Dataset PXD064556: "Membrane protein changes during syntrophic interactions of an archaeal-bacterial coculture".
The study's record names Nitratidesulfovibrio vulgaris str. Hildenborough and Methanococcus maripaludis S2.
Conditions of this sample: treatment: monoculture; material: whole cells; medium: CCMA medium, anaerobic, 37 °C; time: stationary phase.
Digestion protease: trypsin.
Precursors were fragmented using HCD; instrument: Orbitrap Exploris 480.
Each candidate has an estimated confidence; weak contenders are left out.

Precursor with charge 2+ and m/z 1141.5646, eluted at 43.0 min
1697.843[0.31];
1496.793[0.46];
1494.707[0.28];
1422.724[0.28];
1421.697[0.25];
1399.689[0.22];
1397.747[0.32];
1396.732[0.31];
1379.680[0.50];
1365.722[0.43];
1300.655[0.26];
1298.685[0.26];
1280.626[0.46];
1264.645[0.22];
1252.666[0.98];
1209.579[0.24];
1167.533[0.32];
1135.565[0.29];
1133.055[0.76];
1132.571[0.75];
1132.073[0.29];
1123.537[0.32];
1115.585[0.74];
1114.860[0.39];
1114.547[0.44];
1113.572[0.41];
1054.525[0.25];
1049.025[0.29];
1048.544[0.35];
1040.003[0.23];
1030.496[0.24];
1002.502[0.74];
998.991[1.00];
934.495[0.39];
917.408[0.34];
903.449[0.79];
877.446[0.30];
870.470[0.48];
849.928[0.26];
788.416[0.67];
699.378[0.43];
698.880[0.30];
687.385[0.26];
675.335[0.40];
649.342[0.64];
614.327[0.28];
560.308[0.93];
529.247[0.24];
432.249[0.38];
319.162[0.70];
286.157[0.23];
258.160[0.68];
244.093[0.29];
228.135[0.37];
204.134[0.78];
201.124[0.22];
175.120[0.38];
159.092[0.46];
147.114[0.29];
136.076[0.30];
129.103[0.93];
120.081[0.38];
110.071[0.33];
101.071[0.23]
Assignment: WVNEGAEMLHLVDLDGALDGK
Chance of being right: 0.99
Modified residues: none | Chemical formula: C100H156N26O33S | Precursor error: +4.3 ppm | Share of listed intensity explained: 60% | Bond coverage: 16 of 20 | Order taken from the database: N3-E4, G5-E7, G16-A17
Labelled peaks: 147.114: y1, 204.134: y2, 319.162: y3, 432.249: y4, 560.308: y6, 675.335: y7, 788.416: y8, 903.449: y9, 1002.502: y10, 1115.585: y11, 1252.666: y12, 1365.722: y13, 1496.793: y14, 877.446: y17++, 998.991: y19++, 1048.544: y20++, 286.157: b2, 529.247: b4, 1167.533: b10, 1280.626: b11, 1379.680: b12, 1494.707: b13, 1040.003: b19++, 129.103: y1-H2O, 258.160: a2, 1132.571: precursor-H2O++, 1133.055: precursor-NH3++, 244.093: int NE, 110.071: Imm-H, 159.092: Imm-W